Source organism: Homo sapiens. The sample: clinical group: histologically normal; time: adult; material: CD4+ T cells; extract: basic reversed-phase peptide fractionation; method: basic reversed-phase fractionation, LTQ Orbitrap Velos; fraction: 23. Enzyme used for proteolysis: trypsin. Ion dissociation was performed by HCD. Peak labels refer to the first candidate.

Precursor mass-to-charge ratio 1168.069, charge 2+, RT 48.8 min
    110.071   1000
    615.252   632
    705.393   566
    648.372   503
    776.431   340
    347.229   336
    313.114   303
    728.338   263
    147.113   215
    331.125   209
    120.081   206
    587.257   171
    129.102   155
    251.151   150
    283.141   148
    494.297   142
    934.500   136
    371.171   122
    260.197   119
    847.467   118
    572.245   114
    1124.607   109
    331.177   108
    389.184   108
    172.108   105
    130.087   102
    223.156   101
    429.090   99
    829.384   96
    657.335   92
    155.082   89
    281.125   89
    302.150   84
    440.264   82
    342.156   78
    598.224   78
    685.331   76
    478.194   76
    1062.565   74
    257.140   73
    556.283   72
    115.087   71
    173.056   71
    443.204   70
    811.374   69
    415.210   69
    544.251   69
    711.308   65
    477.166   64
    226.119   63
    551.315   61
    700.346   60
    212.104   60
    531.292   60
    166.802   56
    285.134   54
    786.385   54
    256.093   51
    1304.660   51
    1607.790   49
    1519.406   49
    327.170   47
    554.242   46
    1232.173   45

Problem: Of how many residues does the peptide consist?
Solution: Peptide length = 23 residues.

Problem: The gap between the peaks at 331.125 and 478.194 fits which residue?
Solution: The gap amounts to 147.069; the matching residue is phenylalanine (F) at residue mass 147.068.

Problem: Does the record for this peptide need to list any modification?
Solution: Yep: carbamylation on the N-terminus.

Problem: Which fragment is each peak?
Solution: y1 (147.113); y2 (260.197); y3 (347.229); y4 (494.297); y5 (551.315); y6 (648.372); y7 (705.393); y8 (776.431); y9 (847.467); y10 (934.500); y12 (1062.565); y14 (1304.660); y17 (1607.790); b1 (173.056); b3 (331.125); b4 (478.194); b5 (615.252); b6 (728.338); b7 (829.384); y1-H2O (129.102); y1-NH3 (130.087); b2-H2O (256.093); b3-H2O (313.114); b7-H2O (811.374); a5 (587.257); a6 (700.346); int(GP) (155.082); int(GPG) (212.104); int(HL-CO) (223.156); int(AGP) (226.119); int(HL) (251.151); int(FH-CO) (257.140); int(AGPG) (283.141); int(FH) (285.134); int(PGF) (302.150); int(GFH) (342.156); int(PGFS) (389.184); int(TGFH) (443.204); imm. H (110.071); imm. F (120.081)

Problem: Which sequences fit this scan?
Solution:
* [Carbamyl]-ETGFHLTTTNQGASAAGPGFSLK - 99%

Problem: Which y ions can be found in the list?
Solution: y1, y2, y3, y4, y5, y6, y7, y8, y9, y10, y12, y14 and y17.